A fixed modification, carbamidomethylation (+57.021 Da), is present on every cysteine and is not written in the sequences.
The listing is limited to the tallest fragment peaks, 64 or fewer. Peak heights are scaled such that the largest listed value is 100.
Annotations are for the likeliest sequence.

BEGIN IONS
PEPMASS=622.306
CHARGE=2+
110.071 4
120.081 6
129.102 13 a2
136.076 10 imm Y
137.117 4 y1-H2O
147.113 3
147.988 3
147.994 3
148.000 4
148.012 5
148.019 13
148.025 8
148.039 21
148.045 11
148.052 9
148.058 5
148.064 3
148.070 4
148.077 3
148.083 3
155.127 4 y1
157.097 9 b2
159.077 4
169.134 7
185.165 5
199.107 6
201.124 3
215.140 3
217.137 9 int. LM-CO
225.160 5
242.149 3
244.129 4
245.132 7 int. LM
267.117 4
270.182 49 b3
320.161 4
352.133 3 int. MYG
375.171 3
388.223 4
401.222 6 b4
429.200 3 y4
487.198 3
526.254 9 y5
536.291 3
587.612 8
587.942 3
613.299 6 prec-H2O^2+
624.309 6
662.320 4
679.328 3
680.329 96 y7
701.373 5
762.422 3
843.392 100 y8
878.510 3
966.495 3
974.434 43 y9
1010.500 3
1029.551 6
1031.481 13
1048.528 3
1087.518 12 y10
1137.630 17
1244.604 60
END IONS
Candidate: GVLMYGPPGCGK(+8.01), probability 99%
Modified residues: a heavy SILAC label on K12; Formula: C48[13C]6H86N12[15N]2O15S2; Bond coverage: 7 of 11; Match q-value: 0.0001; Source protein: 26S proteasome regulatory subunit 6B (PSMC4, P43686); Protein's organism: Homo sapiens; Measured neutral mass: 1242.597 Da; Residues whose order the peaks leave open: G1-V2, G6-P7, G9-G11

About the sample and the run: The specimen is from Homo sapiens. The sample: strain: Jurkat T cells with heavy-labelled Raji B cells; material: PD-1-OST affinity-purified complexes from cell lysate; extract: Strep-Tactin affinity purification. Peptides were produced with trypsin as the protease. Instrument = Orbitrap Fusion Lumos. Charge deconvolution was applied to those fragments whose charge was readable.